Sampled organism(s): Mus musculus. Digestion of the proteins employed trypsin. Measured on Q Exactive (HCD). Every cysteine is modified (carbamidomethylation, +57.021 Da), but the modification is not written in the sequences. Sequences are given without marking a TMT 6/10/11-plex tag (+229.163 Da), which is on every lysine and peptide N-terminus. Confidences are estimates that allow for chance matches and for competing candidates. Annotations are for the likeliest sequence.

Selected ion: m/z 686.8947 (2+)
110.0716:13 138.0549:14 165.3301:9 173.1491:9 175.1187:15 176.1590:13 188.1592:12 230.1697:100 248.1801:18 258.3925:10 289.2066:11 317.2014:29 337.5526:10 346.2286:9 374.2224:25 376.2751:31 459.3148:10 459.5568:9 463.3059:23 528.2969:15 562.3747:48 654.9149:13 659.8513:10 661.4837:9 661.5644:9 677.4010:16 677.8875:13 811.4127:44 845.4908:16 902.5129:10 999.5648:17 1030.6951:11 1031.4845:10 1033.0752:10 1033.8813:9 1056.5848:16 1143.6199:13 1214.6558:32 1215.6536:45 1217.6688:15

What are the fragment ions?
376.28  y1
463.31  y2
562.37  y3
677.40  y4
845.49  y6
902.51  y7
999.56  y8
1056.58  y9
317.20  b1
374.22  b2
528.30  b4
811.41  b7
289.21  a1
346.23  a2
677.89  prec-H2O^2
230.17  intact tag

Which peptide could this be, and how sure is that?
SGPGPADVSK 99%

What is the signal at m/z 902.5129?
It is y7 at m/z 902.5129: the last 7 residues (GPADVSK), charge 1+.